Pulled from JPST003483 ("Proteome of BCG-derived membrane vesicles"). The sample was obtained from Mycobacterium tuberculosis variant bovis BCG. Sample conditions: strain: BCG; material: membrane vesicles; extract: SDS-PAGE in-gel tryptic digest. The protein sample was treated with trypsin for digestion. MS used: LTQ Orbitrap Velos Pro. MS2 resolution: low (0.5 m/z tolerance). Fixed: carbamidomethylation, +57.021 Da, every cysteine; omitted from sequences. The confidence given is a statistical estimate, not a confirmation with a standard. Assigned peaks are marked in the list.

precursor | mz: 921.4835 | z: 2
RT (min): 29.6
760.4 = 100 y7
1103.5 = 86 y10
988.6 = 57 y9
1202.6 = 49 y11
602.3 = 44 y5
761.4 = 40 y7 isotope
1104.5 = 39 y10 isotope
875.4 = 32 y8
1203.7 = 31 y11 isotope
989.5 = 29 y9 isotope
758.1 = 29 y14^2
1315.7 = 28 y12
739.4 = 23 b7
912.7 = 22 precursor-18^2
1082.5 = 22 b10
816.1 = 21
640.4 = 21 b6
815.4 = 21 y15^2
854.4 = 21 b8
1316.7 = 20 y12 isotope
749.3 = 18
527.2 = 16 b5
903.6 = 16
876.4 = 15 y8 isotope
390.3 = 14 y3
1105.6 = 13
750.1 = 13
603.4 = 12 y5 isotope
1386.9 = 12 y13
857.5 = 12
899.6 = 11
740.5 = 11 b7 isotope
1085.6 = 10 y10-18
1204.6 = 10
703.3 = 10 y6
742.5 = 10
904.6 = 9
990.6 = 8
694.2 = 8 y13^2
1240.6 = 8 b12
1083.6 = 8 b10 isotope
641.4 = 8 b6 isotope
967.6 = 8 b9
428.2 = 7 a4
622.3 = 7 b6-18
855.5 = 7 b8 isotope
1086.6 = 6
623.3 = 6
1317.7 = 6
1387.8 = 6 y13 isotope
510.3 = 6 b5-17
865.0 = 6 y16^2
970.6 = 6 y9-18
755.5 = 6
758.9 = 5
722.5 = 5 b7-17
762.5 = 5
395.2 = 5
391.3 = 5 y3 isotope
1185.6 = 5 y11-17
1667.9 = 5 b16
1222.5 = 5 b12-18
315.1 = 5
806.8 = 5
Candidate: LVDQALVDLDGTPDKSR
Assignment confidence: secure, 99%
Modified residues: none
Formula: C78H132N22O29
Mass error: -0.3 ppm
Explained intensity: 83%
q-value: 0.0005
Neutral mass: 1840.952 Da
Residues the ladder does not order: P13-D14, K15-S16